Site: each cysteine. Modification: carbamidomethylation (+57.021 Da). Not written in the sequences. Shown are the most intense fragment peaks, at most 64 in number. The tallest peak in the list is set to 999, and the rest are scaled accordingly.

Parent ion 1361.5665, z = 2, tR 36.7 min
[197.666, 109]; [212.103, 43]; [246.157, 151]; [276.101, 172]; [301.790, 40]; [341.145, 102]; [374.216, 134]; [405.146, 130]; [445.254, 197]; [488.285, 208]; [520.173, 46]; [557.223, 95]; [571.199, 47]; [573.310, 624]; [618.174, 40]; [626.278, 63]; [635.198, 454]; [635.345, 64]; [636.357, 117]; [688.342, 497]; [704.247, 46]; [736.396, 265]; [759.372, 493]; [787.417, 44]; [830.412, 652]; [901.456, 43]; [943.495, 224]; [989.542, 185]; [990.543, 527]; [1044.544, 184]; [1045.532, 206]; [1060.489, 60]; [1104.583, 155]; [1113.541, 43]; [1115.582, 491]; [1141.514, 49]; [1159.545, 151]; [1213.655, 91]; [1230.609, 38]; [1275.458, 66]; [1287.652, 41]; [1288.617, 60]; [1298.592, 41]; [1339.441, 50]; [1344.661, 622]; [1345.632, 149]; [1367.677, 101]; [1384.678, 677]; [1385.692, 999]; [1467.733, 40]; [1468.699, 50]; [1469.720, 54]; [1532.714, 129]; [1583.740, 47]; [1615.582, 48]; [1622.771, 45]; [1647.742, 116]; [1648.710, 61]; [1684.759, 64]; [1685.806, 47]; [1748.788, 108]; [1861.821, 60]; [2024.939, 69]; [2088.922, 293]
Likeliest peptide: M[+15.9949]QEDDPENTDM[+15.9949]PGDATLAADQAQAR
P(correct): 99%
Molecular formula: C106H168N32O48S2 | Precursor error: +2.0 ppm | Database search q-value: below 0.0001 | Source protein: calcium/calmodulin-dependent protein kinase (SMACR_04619, A0A8S9A796) | Order not shown by the fragments: M1-Q2, P6-E7, N8-M11, P12-G13, A24-R25
Explained peaks: 212.103 = b2-CH4SO, 246.157 = y2, 276.101 = b2, 341.145 = b3-CH4SO, 374.216 = y3, 405.146 = b3, 445.254 = y4, 520.173 = b4, 557.223 = int(PENTD), 571.199 = b5-CH4SO, 573.310 = y5, 618.174 = b5-NH3, 635.198 = b5, 688.342 = y6, 759.372 = y7, 830.412 = y8, 943.495 = y9, 1044.544 = y10, 1115.582 = y11, 1230.609 = y12, 1367.677 = y14-NH3, 1384.678 = y14, 1385.692 = y14 iso1, 1861.821 = y18

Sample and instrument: Material from Sordaria macrospora was analysed. Recorded for this sample: strain: R19027 (wild type); genotype: wild type; genome: PRJNA391581; material: mycelium; time: 7 days; medium: BMM liquid medium; method: trypsin digestion, pH 8. Digestion of the proteins employed trypsin.